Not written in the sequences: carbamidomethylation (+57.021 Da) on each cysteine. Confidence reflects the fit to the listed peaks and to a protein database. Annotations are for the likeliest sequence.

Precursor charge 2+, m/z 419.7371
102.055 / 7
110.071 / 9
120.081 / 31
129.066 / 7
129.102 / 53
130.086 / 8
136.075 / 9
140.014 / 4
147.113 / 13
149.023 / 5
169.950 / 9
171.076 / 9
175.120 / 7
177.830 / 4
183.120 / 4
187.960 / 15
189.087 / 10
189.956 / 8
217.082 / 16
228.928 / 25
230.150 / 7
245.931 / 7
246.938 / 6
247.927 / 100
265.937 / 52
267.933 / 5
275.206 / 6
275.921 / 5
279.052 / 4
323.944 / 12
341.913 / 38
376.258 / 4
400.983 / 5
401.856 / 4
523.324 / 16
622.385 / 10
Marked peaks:
y1 +K 147.113
y2 +K 275.206
y3 +T 376.258
y4 +F 523.324
y5 +V 622.385
b2 +TD 217.082
y1-H2O 129.102
y1-NH3 130.086
a2 189.087
immonium F 120.081
Matches:
1. TDVFTKK (prob. 99%)
Modified residues: none
Molecular formula: C38H63N9O12
Mass error: +0.0 ppm
Share of listed intensity explained: 31%
Backbone bonds with an ion: 5 of 6
Stretches of unproven order: T1-D2

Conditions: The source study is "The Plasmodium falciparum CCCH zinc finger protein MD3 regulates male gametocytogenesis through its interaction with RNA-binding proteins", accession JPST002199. BioID proximity labelling in gametocytes, streptavidin enrichment of biotinylated proteins, then LC-MS/MS proteomics. Recorded for this sample: organism: Plasmodium falciparum. The peptides come from proteins digested with trypsin. For these spectra the fragmentation method was HCD.